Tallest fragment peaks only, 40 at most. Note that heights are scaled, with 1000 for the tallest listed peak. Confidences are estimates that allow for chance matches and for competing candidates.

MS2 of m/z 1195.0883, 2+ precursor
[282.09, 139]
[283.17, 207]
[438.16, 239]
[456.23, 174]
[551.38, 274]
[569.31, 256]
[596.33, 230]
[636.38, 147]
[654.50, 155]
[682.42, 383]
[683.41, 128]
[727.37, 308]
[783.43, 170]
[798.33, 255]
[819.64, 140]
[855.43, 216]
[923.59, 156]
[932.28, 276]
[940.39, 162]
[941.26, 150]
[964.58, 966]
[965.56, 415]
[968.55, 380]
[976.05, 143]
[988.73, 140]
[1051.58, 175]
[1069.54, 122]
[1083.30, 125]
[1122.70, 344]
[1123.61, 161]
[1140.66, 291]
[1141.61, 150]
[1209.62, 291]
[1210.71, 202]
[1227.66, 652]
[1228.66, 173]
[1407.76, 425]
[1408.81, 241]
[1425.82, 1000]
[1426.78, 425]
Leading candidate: SSGNLHMAGLTASPTPPSSSIITY
Estimated confidence: very high, 99%
PTMs: none | Chemical formula: C103H165N27O36S | Calculated mass: 2388.1631 Da | Intensity explained: 66% | Observed mass: 2388.162 Da | Peptide ends: one end was not made by the enzyme | Order not shown by the fragments: S1-M7, P14-T15, P16-S18, S19-I22, T23-Y24
Matched peaks:
283.17 → y_2
683.41 → y_6
964.58 → y_9
727.37 → b_7
798.33 → b_8
855.43 → b_9
968.55 → b_10
1069.54 → b_11
1140.66 → b_12
1227.66 → b_13
1425.82 → b_15
1051.58 → b_11-18
1209.62 → b_13-18
1407.76 → b_15-18
596.33 → b_6 or y_5
965.56 → y_9 isotope
1141.61 → b_12 isotope
1210.71 → b_13-18 isotope
1228.66 → b_13 isotope
1408.81 → b_15-18 isotope
1426.78 → b_15 isotope

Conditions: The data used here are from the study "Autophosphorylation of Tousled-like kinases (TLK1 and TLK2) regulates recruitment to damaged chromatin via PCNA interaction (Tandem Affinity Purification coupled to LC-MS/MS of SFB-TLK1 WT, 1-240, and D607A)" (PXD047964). Organism of origin: Homo sapiens. Experimental condition: strain: HEK293T; material: cells; treatment: tandem affinity purification with SFB-TLK1 bait; extract: streptavidin and S-protein affinity purified complexes. Protease: trypsin. The mass spectrometer was Orbitrap Fusion Lumos. Fragments were measured at unit resolution, so match them within 0.5 m/z.